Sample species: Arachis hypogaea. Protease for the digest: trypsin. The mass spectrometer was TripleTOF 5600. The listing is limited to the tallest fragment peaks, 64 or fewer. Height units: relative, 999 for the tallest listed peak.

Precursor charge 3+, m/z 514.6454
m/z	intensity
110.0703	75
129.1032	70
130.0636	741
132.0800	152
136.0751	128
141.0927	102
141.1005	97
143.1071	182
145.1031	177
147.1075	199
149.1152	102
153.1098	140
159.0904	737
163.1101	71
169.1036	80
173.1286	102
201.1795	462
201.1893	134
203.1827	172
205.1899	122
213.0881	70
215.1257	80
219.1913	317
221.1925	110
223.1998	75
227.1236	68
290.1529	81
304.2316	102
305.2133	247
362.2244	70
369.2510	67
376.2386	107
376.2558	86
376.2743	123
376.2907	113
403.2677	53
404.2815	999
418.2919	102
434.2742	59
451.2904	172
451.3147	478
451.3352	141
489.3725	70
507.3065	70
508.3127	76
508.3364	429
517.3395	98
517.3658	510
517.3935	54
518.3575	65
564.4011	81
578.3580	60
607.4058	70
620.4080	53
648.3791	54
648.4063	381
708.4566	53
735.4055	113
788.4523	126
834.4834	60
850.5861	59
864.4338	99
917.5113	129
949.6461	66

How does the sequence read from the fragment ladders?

A precursor at m/z 514.6454 with charge 3+ means a neutral mass of 1540.914 Da.

y ladder as read from the C-terminus, with water plus a proton (19.018) as the base:
y1 451.3147: +432.2969 = K(+304.21)
y2 508.3364: +57.0217 = G
y3 607.4058: +99.0694 = V
y4 708.4566: +101.0508 = T
From the last y ion up to MH+: 833.47 = unidentified residues

b ladder, read from the N-terminal end, beginning with a proton (1.007):
b1 404.2815: +403.2742 = V with the terminal +304.21
b2 517.3658: +113.0843 = L/I
b3 648.4063: +131.0405 = M
b4 834.4834: +186.0771 = W

Peptide: [iTRAQ8plex]-VIMWTVGK[iTRAQ8plex] | calculated mass: 1540.926 Da. The ladders do not distinguish L from I.

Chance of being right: 99%
Fragment ions:
159.0904 → imm. W
305.2133 → whole tag
376.2907 → a1
404.2815 → b1
451.3147 → y1
489.3725 → a2
508.3364 → y2
517.3658 → b2
607.4058 → y3
620.4080 → a3
648.4063 → b3
708.4566 → y4
834.4834 → b4
917.5113 → b5-H2O